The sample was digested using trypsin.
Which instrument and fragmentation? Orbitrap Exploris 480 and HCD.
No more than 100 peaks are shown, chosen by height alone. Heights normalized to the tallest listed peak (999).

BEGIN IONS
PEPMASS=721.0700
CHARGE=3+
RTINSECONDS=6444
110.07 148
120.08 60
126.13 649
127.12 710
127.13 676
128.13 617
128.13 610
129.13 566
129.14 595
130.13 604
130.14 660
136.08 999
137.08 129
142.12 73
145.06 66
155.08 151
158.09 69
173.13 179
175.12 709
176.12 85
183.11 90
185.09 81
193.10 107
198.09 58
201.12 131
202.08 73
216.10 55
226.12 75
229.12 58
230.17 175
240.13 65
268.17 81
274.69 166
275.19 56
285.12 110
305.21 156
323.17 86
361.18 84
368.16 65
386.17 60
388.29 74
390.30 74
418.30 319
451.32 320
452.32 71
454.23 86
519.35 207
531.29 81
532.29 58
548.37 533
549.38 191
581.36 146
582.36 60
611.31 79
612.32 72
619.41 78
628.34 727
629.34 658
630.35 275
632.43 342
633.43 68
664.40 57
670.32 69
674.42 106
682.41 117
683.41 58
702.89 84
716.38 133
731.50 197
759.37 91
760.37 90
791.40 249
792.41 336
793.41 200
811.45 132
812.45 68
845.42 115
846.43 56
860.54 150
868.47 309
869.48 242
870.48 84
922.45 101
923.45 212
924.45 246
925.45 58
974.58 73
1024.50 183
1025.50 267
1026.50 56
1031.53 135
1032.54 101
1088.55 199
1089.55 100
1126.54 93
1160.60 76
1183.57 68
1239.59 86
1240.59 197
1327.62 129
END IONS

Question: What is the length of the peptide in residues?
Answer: Number of residues: 17.

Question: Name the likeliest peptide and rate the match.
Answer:
#1 (tmtpro)-ITIVENVGSVEGLAYHR - very strong

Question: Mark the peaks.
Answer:
m/z 110.07: Imm-H
m/z 126.13: tag reporter
m/z 127.12: tag reporter
m/z 127.13: tag reporter
m/z 128.13: tag reporter
m/z 128.13: tag reporter
m/z 129.13: tag reporter
m/z 129.14: tag reporter
m/z 130.13: tag reporter
m/z 130.14: tag reporter
m/z 136.08: Imm-Y
m/z 137.08: Imm-Y+i
m/z 158.09: y1-NH3
m/z 175.12: y1
m/z 176.12: y1+i
m/z 305.21: intact tag
m/z 390.30: a1
m/z 418.30: b1
m/z 519.35: b2
m/z 632.43: b3
m/z 633.43: b3+i
m/z 716.38: y6
m/z 731.50: b4
m/z 845.42: y7
m/z 846.43: y7+i
m/z 860.54: b5
m/z 974.58: b6
m/z 1031.53: y9
m/z 1032.54: y9+i
m/z 1088.55: y10
m/z 1089.55: y10+i
Further peaks fit a co-eluting peptide: (tmtpro)-LYTEGYQVPPGATYTAIEAPK(tmtpro) (4+), giving y1 451.32, y2 548.37, b2 581.36, y3 619.41, b3 682.41, b4 811.45, b5 868.47